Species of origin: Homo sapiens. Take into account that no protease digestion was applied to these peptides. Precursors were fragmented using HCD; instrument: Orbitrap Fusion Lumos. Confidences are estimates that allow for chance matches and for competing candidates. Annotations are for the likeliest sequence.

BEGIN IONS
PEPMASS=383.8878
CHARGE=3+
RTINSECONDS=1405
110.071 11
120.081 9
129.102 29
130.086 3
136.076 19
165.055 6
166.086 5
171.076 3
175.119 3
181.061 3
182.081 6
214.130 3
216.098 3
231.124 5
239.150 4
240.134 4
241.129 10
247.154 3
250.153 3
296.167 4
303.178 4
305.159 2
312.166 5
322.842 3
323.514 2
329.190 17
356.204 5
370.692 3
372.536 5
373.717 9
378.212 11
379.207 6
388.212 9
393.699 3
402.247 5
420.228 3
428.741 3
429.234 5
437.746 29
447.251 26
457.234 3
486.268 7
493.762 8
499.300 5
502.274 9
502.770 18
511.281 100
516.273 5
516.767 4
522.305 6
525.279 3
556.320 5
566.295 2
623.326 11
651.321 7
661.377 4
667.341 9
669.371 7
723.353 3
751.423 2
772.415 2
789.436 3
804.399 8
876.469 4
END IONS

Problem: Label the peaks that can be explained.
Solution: 120.081 b(2)-H2O 2+ | 166.086 y(1) | 239.150 b(2)-H2O | 240.134 b(2)-NH3 | 356.204 b(6)-H2O 2+ | 378.212 p-NH3 3+ | 447.251 y(7) 2+ | 502.274 y(8)-H2O 2+ | 502.770 y(8)-NH3 2+ | 511.281 y(8) 2+ | 522.305 y(4) | 661.377 y(5)-NH3 | 789.436 y(6)-NH3 | 876.469 y(7)-NH3

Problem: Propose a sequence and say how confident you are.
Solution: KQSQRTRVF
Match confidence: firm, 99%
Could also be: none found

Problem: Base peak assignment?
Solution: m/z 511.281, ion y(8) 2+, the last 8 residues (QSQRTRVF), charge 2+.

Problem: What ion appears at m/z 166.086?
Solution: The signal at m/z 166.086 is annotated y(1): the last residue (F), charge 1+.

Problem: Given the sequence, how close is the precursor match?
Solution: By calculation the m/z is 383.8878, which means an error of +0.1 ppm.